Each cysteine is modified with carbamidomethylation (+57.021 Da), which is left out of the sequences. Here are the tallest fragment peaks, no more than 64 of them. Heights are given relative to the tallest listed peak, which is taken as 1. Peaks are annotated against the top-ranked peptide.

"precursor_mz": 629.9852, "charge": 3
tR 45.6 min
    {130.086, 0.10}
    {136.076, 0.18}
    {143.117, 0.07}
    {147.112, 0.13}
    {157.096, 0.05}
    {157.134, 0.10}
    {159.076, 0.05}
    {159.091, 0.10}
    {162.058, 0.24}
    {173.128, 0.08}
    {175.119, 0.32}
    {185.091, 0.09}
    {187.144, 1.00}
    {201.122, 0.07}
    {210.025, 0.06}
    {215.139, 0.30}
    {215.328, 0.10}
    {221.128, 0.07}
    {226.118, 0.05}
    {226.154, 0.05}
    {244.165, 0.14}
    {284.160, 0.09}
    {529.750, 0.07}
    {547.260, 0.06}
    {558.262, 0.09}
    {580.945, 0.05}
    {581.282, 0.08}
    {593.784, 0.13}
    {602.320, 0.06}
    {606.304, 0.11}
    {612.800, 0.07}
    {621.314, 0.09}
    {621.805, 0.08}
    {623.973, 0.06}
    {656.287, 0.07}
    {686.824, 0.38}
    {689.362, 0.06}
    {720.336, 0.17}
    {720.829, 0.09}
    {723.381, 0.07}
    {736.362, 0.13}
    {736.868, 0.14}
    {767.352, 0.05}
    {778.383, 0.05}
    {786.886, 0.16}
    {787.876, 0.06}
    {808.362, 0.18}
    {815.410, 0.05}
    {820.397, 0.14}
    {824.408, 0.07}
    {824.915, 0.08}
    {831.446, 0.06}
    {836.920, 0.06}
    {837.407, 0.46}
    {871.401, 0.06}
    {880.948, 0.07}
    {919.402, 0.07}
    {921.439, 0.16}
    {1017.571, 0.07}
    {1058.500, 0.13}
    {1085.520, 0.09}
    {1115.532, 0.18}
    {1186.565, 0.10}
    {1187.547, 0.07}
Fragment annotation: 159.091 Imm-W | 173.128 int TV-28 | 175.119 y1 | 187.144 a2 | 201.122 int TV | 215.139 b2 | 529.750 y8^2 | 558.262 y9^2 | 593.784 y10^2 | 606.304 y4 | 623.973 precursor-18^3 | 686.824 y11^2 | 736.362 y12^2 | 736.868 y12^2+i | 786.886 y13^2 | 808.362 y6 | 837.407 y14^2 | 921.439 y7 | 1058.500 y8 | 1115.532 y9 | 1186.565 y10
First choice: TLTTVWAGHLSDECK[Methyl]R
Conf.: almost certain, 99%
Other contenders: -
Molecular formula: C81H130N24O26S; Precursor mass error: +1.5 ppm; Explained intensity: 55%; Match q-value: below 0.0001; From protein: Ribosomal protein L3 (Esi_0110_0046, D7FHR5); Position in protein: 134-149; Observed mass: 1886.934 Da; Stretches of unproven order: T1-L2, S11-D12, E13-K15

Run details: The sample is from Ectocarpus siliculosus. Recorded for this sample: strain: Ec32; material: histones from isolated nuclei; extract: acid-extracted histones, SDS-PAGE gel band, protease digest. The digesting enzyme was trypsin. Instrument: Q Exactive HF-X; fragmentation: HCD.